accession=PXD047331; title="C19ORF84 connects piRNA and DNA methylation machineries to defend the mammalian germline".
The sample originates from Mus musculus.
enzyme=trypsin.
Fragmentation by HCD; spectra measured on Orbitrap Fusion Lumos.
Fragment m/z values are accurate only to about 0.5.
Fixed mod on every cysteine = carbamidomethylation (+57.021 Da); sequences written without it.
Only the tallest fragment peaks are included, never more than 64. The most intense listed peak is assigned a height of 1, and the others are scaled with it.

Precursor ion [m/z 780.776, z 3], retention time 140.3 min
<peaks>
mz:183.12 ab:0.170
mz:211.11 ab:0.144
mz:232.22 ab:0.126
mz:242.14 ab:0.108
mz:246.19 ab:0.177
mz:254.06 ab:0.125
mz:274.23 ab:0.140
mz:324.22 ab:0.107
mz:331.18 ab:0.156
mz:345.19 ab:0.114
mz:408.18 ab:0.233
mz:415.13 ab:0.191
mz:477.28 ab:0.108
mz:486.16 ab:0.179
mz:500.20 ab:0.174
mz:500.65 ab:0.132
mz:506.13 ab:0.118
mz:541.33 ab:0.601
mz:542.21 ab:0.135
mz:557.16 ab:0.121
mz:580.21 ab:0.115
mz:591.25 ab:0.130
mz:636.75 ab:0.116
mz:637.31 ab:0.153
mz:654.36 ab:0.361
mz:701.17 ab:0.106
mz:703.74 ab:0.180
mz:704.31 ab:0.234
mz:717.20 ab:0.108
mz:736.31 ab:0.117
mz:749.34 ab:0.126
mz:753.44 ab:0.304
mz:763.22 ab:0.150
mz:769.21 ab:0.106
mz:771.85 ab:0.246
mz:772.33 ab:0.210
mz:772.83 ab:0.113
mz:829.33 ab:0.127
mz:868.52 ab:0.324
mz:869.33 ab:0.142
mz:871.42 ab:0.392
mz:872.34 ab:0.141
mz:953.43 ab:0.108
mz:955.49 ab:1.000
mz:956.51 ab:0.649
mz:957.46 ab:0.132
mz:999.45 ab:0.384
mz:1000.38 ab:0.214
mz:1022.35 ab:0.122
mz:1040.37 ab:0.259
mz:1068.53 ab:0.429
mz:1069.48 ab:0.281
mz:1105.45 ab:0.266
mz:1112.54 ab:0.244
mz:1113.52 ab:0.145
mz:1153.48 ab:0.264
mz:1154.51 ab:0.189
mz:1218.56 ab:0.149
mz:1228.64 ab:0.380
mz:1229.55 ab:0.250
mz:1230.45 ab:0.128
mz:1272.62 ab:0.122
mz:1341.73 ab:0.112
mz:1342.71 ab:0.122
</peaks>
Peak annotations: 331.18: y3 +LAK, 541.33: y5 +PI, 654.36: y6 +L, 753.44: y7 +V, 868.52: y8 +D, 955.49: y9 +S, 1068.53: y10 +I, 1228.64: y11 +C, 1341.73: y12 +L, 772.33: b9, 871.42: b10 +V, 999.45: b11 +Q, 500.20: b11 2+, 1112.54: b12 +L, 1272.62: b13 +C, 636.75: b13 2+, 486.16: b5-H2O, 542.21: y5 isotope, 869.33: y8 isotope, 872.34: b10 isotope, 956.51: y9 isotope, 1000.38: b11 isotope, 1069.48: y10 isotope, 1113.52: b12 isotope, 1229.55: y11 isotope
First choice: GLPVHGGPGVQLCISDVLPILAK, probability 99%
Modifications: only the fixed ones; Theoretical neutral mass: 2339.3035 Da; Share of listed intensity explained: 56%; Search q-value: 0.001; Protein: Pseudouridylate synthase RPUSD4, mitochondrial (Rpusd4, Q9CWX4); Observed mass: 2339.306 Da; Order taken from the database: G1-G9, P19-I20, L21-K23